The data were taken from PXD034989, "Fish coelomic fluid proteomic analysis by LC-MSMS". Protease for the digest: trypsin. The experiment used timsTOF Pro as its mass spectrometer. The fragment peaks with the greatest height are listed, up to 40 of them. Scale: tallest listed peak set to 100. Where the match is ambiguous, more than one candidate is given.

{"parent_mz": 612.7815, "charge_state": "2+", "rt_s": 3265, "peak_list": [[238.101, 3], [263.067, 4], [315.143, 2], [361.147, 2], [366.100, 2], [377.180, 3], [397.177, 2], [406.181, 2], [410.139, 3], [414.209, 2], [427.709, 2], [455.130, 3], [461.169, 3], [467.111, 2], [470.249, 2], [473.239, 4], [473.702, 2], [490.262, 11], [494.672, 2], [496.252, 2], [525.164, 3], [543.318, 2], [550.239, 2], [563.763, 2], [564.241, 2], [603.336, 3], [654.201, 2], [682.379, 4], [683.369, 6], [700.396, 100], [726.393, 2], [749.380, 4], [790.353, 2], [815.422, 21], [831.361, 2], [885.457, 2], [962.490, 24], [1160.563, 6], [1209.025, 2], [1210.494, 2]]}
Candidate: DM[Oxidation]FDPIISDR
Chance of being right: 99%
Molecular formula: C52H81N13O19S
Monoisotopic mass: 1223.5492 Da
Intensity explained: 74%
Bonds covered: 6 of 9
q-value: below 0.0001
Observed mass: 1223.548 Da
Fragment ions: 263.067 b2; 377.180 y3; 410.139 b3; 473.239 y4-NH3; 490.262 y4; 525.164 b4; 603.336 y5; 682.379 y6-H2O; 683.369 y6-NH3; 700.396 y6; 815.422 y7; 962.490 y8